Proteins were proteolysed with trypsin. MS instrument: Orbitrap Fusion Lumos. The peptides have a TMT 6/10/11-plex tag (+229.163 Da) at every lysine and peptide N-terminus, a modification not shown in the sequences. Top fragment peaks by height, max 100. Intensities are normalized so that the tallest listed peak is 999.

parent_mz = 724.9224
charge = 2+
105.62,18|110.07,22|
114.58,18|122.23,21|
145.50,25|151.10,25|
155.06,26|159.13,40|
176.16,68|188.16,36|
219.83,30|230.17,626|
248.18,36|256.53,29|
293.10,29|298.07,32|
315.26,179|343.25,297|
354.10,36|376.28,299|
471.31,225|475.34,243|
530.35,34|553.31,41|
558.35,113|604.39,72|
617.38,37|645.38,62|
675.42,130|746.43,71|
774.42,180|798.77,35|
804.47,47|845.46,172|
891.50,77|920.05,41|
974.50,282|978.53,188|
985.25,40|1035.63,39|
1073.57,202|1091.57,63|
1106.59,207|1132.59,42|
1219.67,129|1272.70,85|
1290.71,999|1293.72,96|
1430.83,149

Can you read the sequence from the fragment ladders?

The precursor m/z of 724.9224 at charge 2+ translates to a neutral mass of 1447.830 Da.

With water plus a proton (19.018) as the starting point, the y ladder from the C-terminus reads:
y1 376.28: +357.26 = K(+229.16)
y2 475.34: +99.06 = V
y3 604.39: +129.05 = E
y4 675.42: +71.03 = A
y5 804.47: +129.05 = E
y6 891.50: +87.03 = S
y7 978.53: +87.03 = S
y8 1106.59: +128.06 = Q
MH+ - last y ion: 342.25 = L/I with the terminal +229.16

b series (read from the N-terminus; start 1.007, a proton):
b1 343.25: +342.24 = L/I with the terminal +229.16
b2 471.31: +128.06 = Q
b3 558.35: +87.04 = S
b4 645.38: +87.03 = S
b5 774.42: +129.04 = E
b6 845.46: +71.04 = A
b7 974.50: +129.04 = E
b8 1073.57: +99.07 = V
Step from the final b ion to the whole peptide (MH+ - H2O): 357.26 = K(+229.16)

We match the spectrum to LQSSEAEVK, calculated mass 1447.829 Da. The steps do not tell L from I, so the letters chosen there are not shown by the ladders.

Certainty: almost certain
Peak annotations: 230.17 -> cleaved tag, 376.28 -> y1, 343.25 -> b1, 974.50 -> b7, 475.34 -> y2, 471.31 -> b2, 1106.59 -> y8, 1073.57 -> b8, 978.53 -> y7, 774.42 -> b5, 315.26 -> a1, 845.46 -> b6, 675.42 -> y4, 558.35 -> b3, 891.50 -> y6, 604.39 -> y3, 746.43 -> a5, 645.38 -> b4, 804.47 -> y5, 617.38 -> a4, 530.35 -> a3